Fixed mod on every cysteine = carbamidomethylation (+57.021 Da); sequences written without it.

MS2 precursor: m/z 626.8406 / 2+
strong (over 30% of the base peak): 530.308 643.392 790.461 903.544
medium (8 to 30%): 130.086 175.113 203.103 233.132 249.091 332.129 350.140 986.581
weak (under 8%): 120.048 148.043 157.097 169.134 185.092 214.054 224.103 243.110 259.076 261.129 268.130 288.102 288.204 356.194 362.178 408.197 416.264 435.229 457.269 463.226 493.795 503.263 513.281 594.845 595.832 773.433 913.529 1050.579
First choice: TTM[Oxidation]IFINQIR (confidence 99%)
Modified residues: oxidation on M3; Chemical formula: C55H93N15O16S; Bonds covered: 7 of 9; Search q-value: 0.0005; Protein's organism: Fusobacterium nucleatum; Measured neutral mass: 1251.667 Da; Order taken from the database: I9-R10
Labelled peaks: [(185.092, "b2-H2O"), (203.103, "b2"), (233.132, "int(M[Oxidation]I-CO)"), (243.110, "int(NQ)"), (249.091, "int(TM[Oxidation])"), (261.129, "int(M[Oxidation]I)"), (288.204, "y2"), (332.129, "b3-H2O"), (350.140, "b3"), (356.194, "int(INQ)"), (362.178, "int(TM[Oxidation]I)"), (408.197, "int(M[Oxidation]IF)"), (416.264, "y3"), (435.229, "a4"), (463.226, "b4"), (503.263, "int(FINQ)"), (513.281, "y4-NH3"), (530.308, "y4"), (594.845, "precursor-CH4SO++"), (643.392, "y5"), (773.433, "y6-NH3"), (790.461, "y6"), (903.544, "y7"), (986.581, "y8-CH4SO"), (1050.579, "y8")]

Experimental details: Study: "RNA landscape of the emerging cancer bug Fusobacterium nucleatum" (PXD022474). Sample species: Fusobacterium nucleatum subsp. nucleatum ATCC 23726. Conditions of this sample: strain: ATCC 23726. Protease for the digest: trypsin. Recorded with HCD fragmentation (instrument: Orbitrap Fusion).